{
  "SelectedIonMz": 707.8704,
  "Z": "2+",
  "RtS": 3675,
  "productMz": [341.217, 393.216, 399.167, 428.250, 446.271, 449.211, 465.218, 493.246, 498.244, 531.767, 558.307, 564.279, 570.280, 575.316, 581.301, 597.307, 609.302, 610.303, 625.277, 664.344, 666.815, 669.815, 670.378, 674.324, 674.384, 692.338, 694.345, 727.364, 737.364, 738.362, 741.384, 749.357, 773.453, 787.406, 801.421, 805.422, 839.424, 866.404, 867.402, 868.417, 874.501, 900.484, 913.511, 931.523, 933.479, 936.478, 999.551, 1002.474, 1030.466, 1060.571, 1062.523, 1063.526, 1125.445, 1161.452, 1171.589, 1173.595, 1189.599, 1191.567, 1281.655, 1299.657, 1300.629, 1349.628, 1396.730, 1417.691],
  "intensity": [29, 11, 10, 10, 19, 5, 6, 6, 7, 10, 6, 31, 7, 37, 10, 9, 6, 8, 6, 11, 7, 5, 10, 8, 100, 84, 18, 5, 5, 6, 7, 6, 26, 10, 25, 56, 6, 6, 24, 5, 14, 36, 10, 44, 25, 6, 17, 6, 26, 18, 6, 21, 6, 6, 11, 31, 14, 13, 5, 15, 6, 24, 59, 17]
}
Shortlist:
- QIC[+71.0371]VVMLESPPK (0.99)
Elemental formula: C62H107N15O18S2; Calculated mass: 1413.7360 Da; Precursor mass error: -6.9 ppm; Precursor neutral mass: 1413.726 Da; Stretches of unproven order: Q1-I2, L7-E8, P11-K12
Ion assignments: y8 (900.484) | y10 (1173.595) | y3 (341.217) | y7 (801.421) | y9 (999.551) | b10 (1171.589) | y4 (428.250) | y6 (670.378) | b3-NH3 (399.167) | b5-NH3 (597.307) | b4-NH3 (498.244) | b6-H2O (727.364)

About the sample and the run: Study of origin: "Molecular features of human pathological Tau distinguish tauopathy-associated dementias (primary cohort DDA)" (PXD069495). The sample comes from Homo sapiens. Experimental condition: material: cerebral cortex; clinical group: chronic traumatic encephalopathy; extract: sarkosyl-insoluble fraction. Digest: trypsin. The experiment used timsTOF Pro as its mass spectrometer.